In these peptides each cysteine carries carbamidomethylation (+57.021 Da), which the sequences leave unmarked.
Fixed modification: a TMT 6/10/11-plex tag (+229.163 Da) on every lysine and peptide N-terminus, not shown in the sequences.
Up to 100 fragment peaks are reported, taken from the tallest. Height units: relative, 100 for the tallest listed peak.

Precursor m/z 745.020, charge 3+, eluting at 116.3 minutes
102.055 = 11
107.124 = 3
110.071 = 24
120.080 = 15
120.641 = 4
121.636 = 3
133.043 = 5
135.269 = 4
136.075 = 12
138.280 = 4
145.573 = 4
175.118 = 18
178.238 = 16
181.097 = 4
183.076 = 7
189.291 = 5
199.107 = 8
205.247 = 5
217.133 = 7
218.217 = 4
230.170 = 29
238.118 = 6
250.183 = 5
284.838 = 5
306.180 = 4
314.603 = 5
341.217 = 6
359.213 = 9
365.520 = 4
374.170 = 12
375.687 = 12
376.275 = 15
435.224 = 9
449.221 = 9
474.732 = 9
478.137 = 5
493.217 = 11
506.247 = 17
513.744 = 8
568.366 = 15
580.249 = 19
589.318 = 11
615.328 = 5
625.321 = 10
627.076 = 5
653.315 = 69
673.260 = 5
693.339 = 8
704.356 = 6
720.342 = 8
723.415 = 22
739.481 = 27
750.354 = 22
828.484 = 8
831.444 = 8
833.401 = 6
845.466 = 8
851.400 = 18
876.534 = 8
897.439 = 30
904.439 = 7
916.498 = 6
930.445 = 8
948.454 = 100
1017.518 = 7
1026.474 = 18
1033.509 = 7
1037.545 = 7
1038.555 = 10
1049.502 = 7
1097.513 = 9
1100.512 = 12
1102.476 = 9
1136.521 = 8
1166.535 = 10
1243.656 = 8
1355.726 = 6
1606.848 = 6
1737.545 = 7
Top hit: EM(+15.99)FPFEASTPTGISASCR [99%]
Molecular formula: C93[13C]4H150N23[15N]O32S2; Explained intensity: 55%; Protein match: Thymopoietin (TMPO, A0ABI7Z763); Protein positions: 315-332; Stretches of unproven order: P4-F5, A15-C17
Matched peaks:
y1	175.12
y4	493.22
y5	580.25
y6	693.34
y7	750.35
y8	851.40
y9	948.45
y9^2+	474.73
y10	1049.50
y11	1136.52
b1	359.21
b2	506.25
b3	653.32
b5	897.44
b6	1026.47
b7	1097.51
y8-H2O	833.40
y9-H2O	930.45
b3-CH4SO	589.32
b8-H2O	1166.54
a3	625.32
internal TP-H2O	181.10
internal TP	199.11
internal PFE	374.17
imm E	102.06
imm F	120.08
imm C(cam)	133.04
intact tag	230.17

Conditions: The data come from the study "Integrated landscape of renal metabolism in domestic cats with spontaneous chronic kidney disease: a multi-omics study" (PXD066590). Source species: Felis catus. The sample: material: kidney cortex. Protease for the digest: trypsin. The spectra were recorded on Orbitrap Fusion Lumos.